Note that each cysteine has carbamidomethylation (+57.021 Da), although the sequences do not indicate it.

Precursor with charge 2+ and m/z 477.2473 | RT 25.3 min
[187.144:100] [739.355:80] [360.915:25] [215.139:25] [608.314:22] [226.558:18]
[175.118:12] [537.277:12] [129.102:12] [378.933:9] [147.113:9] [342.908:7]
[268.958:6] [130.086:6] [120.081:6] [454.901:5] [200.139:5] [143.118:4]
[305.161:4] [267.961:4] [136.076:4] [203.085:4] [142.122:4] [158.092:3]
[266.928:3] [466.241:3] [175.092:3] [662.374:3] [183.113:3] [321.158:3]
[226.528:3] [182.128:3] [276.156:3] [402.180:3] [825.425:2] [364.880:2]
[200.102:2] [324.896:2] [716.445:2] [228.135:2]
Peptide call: TIMAAQYR
How sure: near certain
Competing matches: none close
Molecular formula: C41H68N12O12S; Mass error: +0.0 ppm; Intensity explained: 64%; Cleavages seen: 5 of 7; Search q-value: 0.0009; Measured neutral mass: 952.480 Da; Residues whose order the peaks leave open: T1-I2, Q6-Y7
Interpreted peaks:
[187.144:100][a2] [739.355:80][y6] [360.915:25][unassigned] [215.139:25][b2] [608.314:22][y5] [226.558:18][unassigned]
[175.118:12][y1] [537.277:12][y4] [129.102:12][unassigned] [378.933:9][unassigned] [147.113:9][unassigned] [342.908:7][unassigned]
[268.958:6][unassigned] [130.086:6][unassigned] [120.081:6][unassigned] [454.901:5][unassigned] [200.139:5][unassigned] [143.118:4][unassigned]
[305.161:4][unassigned] [267.961:4][unassigned] [136.076:4][imm(Y)] [203.085:4][int(MA)] [142.122:4][unassigned] [158.092:3][y1-NH3]
[266.928:3][unassigned] [466.241:3][y3] [175.092:3][unassigned] [662.374:3][unassigned] [183.113:3][unassigned] [321.158:3][y2-NH3]
[226.528:3][unassigned] [182.128:3][unassigned] [276.156:3][unassigned] [402.180:3][int(MAAQ)] [825.425:2][unassigned] [364.880:2][unassigned]
[200.102:2][int(AQ)] [324.896:2][unassigned] [716.445:2][unassigned] [228.135:2][unassigned]

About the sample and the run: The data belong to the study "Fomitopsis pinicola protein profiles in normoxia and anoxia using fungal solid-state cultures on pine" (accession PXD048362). Source organism: Fomitopsis pinicola. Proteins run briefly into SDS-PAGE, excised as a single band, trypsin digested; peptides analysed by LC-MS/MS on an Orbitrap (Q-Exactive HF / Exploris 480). The digesting enzyme was trypsin. Instrument | Orbitrap Exploris 480.